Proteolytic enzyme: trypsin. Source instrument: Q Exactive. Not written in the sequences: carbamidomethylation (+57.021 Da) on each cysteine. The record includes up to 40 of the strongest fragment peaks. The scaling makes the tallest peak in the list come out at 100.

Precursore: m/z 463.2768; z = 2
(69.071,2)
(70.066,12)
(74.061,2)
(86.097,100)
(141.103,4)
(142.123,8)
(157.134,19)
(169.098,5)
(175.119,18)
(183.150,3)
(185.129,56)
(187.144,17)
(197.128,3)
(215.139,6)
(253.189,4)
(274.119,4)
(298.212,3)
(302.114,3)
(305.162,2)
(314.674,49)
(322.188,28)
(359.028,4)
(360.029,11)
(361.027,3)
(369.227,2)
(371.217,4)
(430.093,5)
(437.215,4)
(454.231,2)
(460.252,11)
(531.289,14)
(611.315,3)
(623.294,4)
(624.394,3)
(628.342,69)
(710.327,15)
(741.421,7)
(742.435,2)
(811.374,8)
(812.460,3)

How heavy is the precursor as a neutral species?
The m/z less the proton mass (1.00728), all multiplied by 2, is 924.539 Da.

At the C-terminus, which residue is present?
Residue: arginine (R).

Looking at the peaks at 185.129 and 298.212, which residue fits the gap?
The gap equals 113.083 and corresponds to leucine or isoleucine (L/I), which has a residue mass of 113.084.

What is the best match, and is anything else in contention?
IALPAGLDR (firm, 99%)

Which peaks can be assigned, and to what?
immonium L/I at 86.10, y6 at 628.34, b2 at 185.13, y6 2+ at 314.67, a2 at 157.13, y1 at 175.12, y5 at 531.29, immonium P at 70.07, y4 at 460.25, y7 at 741.42, int PA at 169.10, int PA-CO at 141.10, y7 2+ at 371.22, b3 at 298.21, y8 at 812.46, y6-NH3 at 611.32, int PAGLD at 454.23
Likely also present: ITSWDFR (2+), giving b2 at 215.14, y2 at 322.19, y3 at 437.22, y4 at 623.29, y5 at 710.33, y6 at 811.37